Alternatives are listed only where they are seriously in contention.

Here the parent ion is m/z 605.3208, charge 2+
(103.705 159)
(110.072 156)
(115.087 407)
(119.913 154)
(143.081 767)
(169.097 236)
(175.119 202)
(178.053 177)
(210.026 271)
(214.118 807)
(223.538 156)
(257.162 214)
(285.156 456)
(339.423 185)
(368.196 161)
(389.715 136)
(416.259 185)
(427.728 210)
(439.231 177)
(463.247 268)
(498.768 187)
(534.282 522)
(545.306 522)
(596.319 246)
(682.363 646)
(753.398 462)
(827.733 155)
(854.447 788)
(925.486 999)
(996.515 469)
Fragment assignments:
175.119,y1
416.259,y4
545.306,y5
682.363,y6
753.398,y7
854.447,y8
427.728,y8^2
925.486,y9
463.247,y9^2
996.515,y10
498.768,y10^2
534.282,y11^2
143.081,b2
214.118,b3
285.156,b4
368.196,y7-H2O^2
439.231,b6-H2O
115.087,a2
257.162,a4
596.319,precursor-H2O^2
110.072,imm H
Likeliest peptide: AAAAATAHEAVAR
Certainty: secure
Alternative assignments: none
Mods: none
Formula: C50H84N18O17
Theoretical neutral mass: 1208.6262 Da
Precursor error: +0.7 ppm
Intensity explained: 84%
Backbone bonds with an ion: 9 of 12
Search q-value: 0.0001
Precursor neutral mass: 1208.627 Da

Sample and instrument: enzyme=trypsin. Recorded with HCD fragmentation (instrument: Q Exactive).